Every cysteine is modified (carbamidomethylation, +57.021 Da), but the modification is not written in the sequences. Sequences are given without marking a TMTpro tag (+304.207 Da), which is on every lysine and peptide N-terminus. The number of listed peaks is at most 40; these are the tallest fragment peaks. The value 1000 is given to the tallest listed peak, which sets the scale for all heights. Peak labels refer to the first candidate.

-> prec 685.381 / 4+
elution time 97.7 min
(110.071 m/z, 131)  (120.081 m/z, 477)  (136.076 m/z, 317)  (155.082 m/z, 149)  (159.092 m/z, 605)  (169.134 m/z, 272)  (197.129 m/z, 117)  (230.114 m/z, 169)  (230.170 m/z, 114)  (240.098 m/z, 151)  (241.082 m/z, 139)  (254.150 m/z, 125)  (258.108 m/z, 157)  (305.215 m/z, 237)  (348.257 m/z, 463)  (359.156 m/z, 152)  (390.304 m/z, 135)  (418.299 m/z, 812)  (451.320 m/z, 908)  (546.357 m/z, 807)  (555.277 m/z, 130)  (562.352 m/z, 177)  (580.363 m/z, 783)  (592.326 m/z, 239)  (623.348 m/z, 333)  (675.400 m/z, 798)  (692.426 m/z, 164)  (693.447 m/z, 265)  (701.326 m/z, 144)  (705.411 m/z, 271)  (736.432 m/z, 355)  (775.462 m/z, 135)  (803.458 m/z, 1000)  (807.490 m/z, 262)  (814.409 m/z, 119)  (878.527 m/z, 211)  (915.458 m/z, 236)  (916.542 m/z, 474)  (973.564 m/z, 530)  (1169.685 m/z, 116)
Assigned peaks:
ion	m/z
F immonium	120.081
GP internal	155.082
W immonium	159.092
PV-CO internal	169.134
PV internal	197.129
TQ internal	230.114
QE-H2O internal	240.098
GPV internal	254.150
QE internal	258.108
cleaved tag	305.215
TQE internal	359.156
a1	390.304
b1	418.299
y1	451.320
b2	546.357
PVTQE internal	555.277
y2-H2O	562.352
y2	580.363
b3	675.400
y3	693.447
a4	775.462
b4	803.458
y4	807.490
y5	878.527
b5	916.542
b6	973.564
b8	1169.685
First choice: LQEQLGPVTQEFWANLEK
Posterior probability: 0.99
Modifications: only the fixed ones; Monoisotopic mass: 2737.4936 Da; Bonds covered: 12 of 17; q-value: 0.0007; Protein's organism: Rattus norvegicus; Order not shown by the fragments: P7-V8, T9-W13
Likely interfering peptide: EASIYTGITLSEYFR, charge 3, m/z 685.36; its peaks: b3 592.326, y5 701.326, b4 705.411, y6 814.409, y7 915.458

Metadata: The origin of the sample is Rattus norvegicus. Experimental condition: material: hippocampus; time: aged (70 weeks old at start); tmt mix: ethanol gavage and water gavage rats; fraction: 6. Digestion protease: trypsin. The measurements were made on Q Exactive HF.